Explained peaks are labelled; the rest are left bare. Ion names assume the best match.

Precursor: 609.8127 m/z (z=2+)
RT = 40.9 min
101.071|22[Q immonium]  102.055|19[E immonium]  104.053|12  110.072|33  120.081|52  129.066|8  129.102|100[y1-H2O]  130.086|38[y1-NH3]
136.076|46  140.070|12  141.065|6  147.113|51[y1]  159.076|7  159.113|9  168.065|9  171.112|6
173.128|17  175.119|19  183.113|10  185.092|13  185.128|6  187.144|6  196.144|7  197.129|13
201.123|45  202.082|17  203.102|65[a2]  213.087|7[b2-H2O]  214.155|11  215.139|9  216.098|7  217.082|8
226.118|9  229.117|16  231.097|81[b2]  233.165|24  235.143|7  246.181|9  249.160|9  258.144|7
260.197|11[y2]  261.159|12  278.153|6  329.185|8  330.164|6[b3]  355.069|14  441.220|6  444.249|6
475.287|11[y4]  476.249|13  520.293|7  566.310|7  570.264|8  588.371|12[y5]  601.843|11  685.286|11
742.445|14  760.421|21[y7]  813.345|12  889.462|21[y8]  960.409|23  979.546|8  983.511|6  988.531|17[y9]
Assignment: TEVEGDLSQIK (confidence 0.99)
Calculated mass: 1217.6139 Da
Error: -2.5 ppm
Intensity explained: 43%
Backbone bonds with an ion: 7 of 10
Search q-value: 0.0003
Order not fixed by the main ion series: T1-E2, G5-D6, S8-Q9

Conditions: Source organism: Drosophila melanogaster. The digesting enzyme was trypsin. For these measurements the instrument was Q Exactive and fragmentation was done by HCD.